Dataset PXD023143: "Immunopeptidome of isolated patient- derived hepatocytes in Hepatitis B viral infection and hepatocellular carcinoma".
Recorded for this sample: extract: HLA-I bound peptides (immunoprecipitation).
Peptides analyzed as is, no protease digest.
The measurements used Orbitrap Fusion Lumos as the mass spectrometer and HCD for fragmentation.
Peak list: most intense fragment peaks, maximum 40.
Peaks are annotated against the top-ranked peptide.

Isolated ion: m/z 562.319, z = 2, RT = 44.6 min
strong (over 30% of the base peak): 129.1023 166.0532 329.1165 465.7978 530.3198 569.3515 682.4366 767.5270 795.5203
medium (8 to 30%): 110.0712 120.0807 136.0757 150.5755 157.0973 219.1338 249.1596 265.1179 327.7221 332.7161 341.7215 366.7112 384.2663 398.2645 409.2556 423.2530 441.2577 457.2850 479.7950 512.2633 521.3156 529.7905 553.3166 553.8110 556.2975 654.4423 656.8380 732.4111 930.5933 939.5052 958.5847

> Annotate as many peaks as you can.
- 166.05: y1 +M(ox)
- 329.12: y2 +Y
- 441.26: b4
- 569.35: b5 +K
- 682.44: b6 +L
- 341.72: b6^2
- 795.52: b7 +L
- 398.26: b7^2
- 958.58: b8 +Y
- 479.80: b8^2
- 265.12: y2-64
- 332.72: b6-18^2
- 654.44: a6
- 767.53: a7
- 930.59: a8
- 530.32: parent-64^2
- 553.32: parent-18^2
- 136.08: Imm-Y

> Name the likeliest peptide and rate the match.
RNVAKLLYM(ox)
Confidence in the match: very strong, 99%